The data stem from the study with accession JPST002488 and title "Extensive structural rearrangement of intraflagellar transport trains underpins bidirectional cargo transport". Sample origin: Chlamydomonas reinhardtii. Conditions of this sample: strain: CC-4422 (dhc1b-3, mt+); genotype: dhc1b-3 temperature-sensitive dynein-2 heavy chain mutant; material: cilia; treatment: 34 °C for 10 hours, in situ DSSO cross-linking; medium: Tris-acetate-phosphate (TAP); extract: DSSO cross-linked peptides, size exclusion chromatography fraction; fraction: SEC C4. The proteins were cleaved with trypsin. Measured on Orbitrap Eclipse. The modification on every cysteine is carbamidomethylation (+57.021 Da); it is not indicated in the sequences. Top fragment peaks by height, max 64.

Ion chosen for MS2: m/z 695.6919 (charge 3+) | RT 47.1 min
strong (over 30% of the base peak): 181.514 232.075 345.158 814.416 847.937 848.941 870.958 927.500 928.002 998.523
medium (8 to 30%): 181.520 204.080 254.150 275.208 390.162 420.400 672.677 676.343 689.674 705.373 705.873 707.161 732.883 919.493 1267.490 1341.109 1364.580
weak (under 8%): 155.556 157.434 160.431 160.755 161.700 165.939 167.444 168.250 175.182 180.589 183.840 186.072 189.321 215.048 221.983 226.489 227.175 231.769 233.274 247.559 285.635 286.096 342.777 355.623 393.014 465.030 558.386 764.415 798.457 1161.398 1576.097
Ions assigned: 275.208 = y2 +KK; 676.343 = y12²⁺; 732.883 = y13²⁺ +L; 814.416 = y14²⁺ +Y; 870.958 = y15²⁺ +L; 927.500 = y16²⁺ +L; 232.075 = b2 +AC; 345.158 = b3 +L; 204.080 = a2; 928.002 = y16²⁺ iso1
Proposed sequence: ACLLYLCADRDAFAGIKK
How sure: very likely, 90%
Lower-ranked matches: none
Modified residues: only the fixed ones
Theoretical neutral mass: 2084.0547 Da
Bond coverage: 6 of 17
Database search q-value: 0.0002
Protein match: Central pair complex 1 (CPC1, Q6J4H1)
Protein positions: 1770-1787
Species: Chlamydomonas reinhardtii
Order taken from the database: A1-C2, C7-I16